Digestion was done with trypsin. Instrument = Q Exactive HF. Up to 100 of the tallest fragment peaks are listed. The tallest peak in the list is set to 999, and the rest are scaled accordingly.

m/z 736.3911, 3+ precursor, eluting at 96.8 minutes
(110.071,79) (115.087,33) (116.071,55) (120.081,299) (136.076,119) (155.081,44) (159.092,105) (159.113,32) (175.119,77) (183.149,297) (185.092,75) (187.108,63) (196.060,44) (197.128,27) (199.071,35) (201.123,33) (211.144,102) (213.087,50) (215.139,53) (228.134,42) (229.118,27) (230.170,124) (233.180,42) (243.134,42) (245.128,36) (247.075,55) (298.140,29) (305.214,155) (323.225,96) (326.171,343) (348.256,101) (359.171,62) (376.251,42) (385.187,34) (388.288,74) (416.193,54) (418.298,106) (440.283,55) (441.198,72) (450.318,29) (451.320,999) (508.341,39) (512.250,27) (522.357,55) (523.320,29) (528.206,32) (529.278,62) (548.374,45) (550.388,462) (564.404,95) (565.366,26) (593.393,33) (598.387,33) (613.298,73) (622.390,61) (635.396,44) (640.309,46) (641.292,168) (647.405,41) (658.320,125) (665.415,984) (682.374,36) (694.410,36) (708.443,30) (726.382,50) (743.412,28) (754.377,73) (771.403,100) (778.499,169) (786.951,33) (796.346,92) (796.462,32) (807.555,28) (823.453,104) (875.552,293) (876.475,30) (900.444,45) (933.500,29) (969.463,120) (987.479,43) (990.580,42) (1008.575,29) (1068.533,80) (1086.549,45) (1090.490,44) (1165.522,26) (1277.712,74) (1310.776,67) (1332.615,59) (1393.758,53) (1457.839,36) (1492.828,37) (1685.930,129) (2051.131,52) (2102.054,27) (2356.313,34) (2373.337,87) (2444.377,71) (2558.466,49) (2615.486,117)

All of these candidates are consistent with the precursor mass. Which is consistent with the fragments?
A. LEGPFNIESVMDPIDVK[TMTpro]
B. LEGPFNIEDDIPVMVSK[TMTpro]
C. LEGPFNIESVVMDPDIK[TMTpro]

LEGPFNIESVMDPIDVK[TMTpro] (A).

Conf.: firm, 99%
Peaks accounted for:
451.32	y1
665.42	y3
550.39	y2
326.17	int(DPI)
120.08	imm F
183.15	int(PI-CO)
875.55	y5
778.50	y4
641.29	b6-NH3
305.21	whole tag
658.32	b6
969.46	b9-H2O
211.14	int(PI)
771.40	b7
1068.53	b10-H2O
185.09	int(DP-CO)
754.38	b7-NH3
441.20	int(DPID)
187.11	int(SV)
359.17	int(PFN)
1332.62	b12
247.08	int(MD)
416.19	int(GPFN)
215.14	a2
213.09	int(DP)
640.31	b6-H2O
900.44	b8
1086.55	b10
155.08	int(GP)
987.48	b9
228.13	int(NI)
990.58	y6
243.13	b2
647.41	y3-H2O
245.13	int(PF)
201.12	int(ID-CO)
159.11	int(SV-CO)
743.41	a7
229.12	int(ID)